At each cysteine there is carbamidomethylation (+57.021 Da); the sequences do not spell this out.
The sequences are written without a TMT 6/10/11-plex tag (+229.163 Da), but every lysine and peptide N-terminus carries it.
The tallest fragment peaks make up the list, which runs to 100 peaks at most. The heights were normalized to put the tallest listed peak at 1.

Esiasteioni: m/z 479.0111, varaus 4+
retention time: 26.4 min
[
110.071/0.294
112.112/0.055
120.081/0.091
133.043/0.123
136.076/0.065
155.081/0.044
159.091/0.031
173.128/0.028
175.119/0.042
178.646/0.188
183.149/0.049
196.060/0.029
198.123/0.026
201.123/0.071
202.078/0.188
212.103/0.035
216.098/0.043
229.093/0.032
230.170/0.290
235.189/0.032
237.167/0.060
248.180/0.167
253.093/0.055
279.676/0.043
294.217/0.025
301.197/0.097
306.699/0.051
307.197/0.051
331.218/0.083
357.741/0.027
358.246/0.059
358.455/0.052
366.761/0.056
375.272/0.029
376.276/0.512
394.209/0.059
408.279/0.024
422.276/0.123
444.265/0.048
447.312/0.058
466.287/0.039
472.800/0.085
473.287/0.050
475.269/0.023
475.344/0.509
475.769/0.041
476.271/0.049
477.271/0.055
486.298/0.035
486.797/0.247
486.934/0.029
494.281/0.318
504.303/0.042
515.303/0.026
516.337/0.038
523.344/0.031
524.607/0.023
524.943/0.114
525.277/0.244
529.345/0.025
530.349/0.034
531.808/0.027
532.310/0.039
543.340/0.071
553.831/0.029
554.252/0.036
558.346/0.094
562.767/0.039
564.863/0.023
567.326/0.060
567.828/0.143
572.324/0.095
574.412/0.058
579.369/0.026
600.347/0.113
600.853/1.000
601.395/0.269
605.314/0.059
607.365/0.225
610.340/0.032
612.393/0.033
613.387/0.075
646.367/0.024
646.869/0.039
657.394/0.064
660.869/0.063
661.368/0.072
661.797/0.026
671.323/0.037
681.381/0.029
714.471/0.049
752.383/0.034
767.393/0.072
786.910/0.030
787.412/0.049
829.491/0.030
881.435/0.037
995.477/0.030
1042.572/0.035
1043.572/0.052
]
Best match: TYLCNNENTVVK (99%)
PTMs: only the fixed ones
Molecular formula: C77[13C]8H139N19[15N]2O26S
Theoretical neutral mass: 1912.0130 Da
Precursor error: +1.2 ppm
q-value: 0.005
Measured neutral mass: 1912.015 Da
Order not fixed by the main ion series: E7-T9
Fragment matches: imm(C(cam)) = 133.043 | imm(Y) = 136.076 | intact tag = 230.170 | b1+ = 331.218 | y1+ = 376.276 | a2+ = 466.287 | y2+ = 475.344 | b2-H2O+ = 476.271 | b2+ = 494.281 | y3+ = 574.412 | a3+ = 579.369 | b3+ = 607.365 | b4+ = 767.393 | b5+ = 881.435 | b6+ = 995.477

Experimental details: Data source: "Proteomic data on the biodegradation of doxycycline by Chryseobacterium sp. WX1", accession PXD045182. Source organism: Chryseobacterium sp. P567. Sample details: strain: WX1; material: cells; time: 24 h; medium: doxycycline degradation medium. Cleaved with trypsin. Tandem mass spectra were obtained on Orbitrap Exploris 480 by means of HCD fragmentation.